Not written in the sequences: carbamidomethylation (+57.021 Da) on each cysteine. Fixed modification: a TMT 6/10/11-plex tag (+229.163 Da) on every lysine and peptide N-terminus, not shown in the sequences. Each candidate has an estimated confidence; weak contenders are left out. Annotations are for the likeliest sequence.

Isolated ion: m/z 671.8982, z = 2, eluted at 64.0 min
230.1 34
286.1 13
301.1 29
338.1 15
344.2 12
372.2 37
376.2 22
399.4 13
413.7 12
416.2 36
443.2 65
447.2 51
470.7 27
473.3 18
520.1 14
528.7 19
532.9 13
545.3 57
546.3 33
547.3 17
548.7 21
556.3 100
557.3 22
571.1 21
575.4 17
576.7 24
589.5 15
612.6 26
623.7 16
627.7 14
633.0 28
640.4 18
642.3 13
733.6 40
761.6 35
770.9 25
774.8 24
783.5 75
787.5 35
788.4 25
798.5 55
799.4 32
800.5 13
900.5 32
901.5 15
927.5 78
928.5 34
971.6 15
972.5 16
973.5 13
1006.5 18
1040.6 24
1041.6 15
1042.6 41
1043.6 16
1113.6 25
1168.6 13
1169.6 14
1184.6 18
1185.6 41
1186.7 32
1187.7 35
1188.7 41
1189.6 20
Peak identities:
ion	m/z
y2-NH3	286.1
b1	301.1
a2	344.2
b2	372.2
y3	416.2
b3	443.2
y4	545.3
b4	556.3
b4 isotope	557.3
y6	787.5
b6	798.5
b6 isotope	799.4
y7	900.5
y7 isotope	901.5
b7	927.5
b7 isotope	928.5
y8	971.6
b8	1040.6
b8 isotope	1041.6
y9	1042.6
y9 isotope	1043.6
b9	1168.6
Possible sequences:
1) AAALLEEIQR | 99%
Modifications: only the fixed ones
Calculated mass: 1341.7819 Da
Mass error: -0.0 ppm
Intensity explained: 43%
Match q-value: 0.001
Residues whose order the peaks leave open: L5-E6

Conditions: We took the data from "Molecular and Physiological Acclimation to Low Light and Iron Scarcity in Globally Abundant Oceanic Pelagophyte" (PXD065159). Material from Pelagomonas calceolata was analysed. Experimental condition: strain: CCMP1756; material: cells; medium: Aquil synthetic seawater; mixed conditions: iron replete, deplete and resupply at high and low light, day and night, plus pooled reference; fraction: 10. Peptides were generated by digestion with trypsin. Fragmentation was carried out by CID, with LTQ Orbitrap Velos as the instrument. Expect fragment mass errors of up to 0.5 m/z.